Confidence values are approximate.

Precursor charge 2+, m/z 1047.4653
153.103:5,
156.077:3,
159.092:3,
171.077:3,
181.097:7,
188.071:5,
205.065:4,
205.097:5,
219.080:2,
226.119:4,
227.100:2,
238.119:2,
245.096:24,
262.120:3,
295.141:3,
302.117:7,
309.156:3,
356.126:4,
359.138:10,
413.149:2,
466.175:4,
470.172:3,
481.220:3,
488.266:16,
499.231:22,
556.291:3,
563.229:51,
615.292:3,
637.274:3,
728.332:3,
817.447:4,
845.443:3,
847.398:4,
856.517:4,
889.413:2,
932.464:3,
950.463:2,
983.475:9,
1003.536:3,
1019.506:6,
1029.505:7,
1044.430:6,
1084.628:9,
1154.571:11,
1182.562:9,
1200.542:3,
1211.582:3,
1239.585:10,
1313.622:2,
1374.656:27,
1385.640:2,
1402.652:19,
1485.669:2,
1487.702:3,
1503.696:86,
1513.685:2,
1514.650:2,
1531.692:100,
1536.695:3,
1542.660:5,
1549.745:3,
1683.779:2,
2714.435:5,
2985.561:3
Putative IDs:
* SMIRPPYSSYGYEPM[+15.9949]GGW - good, 90%
PTMs: oxidation on M15 | Precursor mass error: +6.6 ppm | Bonds covered: 12 of 17 | From protein: Amelogenin, Y isoform (AMELY, Q99218) | Species: Homo sapiens | Order not shown by the fragments: S1-M2, I3-R4, P5-Y7, M15-G16
Annotated peaks: 205.097 y1; 262.120 y2; 466.175 y4; 563.229 y5; 219.080 b2; 488.266 b4; 845.443 b7; 932.464 b8; 1019.506 b9; 1182.562 b10; 1239.585 b11; 1402.652 b12; 1531.692 b13; 499.231 y5-CH4SO; 1542.660 y14-CH4SO; 1385.640 b12-NH3; 1513.685 b13-H2O; 1514.650 b13-NH3; 1154.571 a10; 1211.582 a11; 1374.656 a12; 1503.696 a13; 205.065 internal M[+15.9949]G; 245.096 internal PM[+15.9949]; 302.117 internal PM[+15.9949]G; 359.138 internal PM[+15.9949]GG; 159.092 immonium W

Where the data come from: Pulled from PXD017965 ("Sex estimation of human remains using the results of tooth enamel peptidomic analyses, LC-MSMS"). The analysed material came from Homo sapiens. Enamel etched with 1.5 M HCl (three 4-min or one 10-min incubation), dried, desalted on SDB-XC StageTips; nanoLC on 50 cm C18 column, Q Exactive Plus, data-dependent HCD MS/MS. Experimental condition: material: tooth enamel (archaeological remains). The peptides were measured without protease digestion.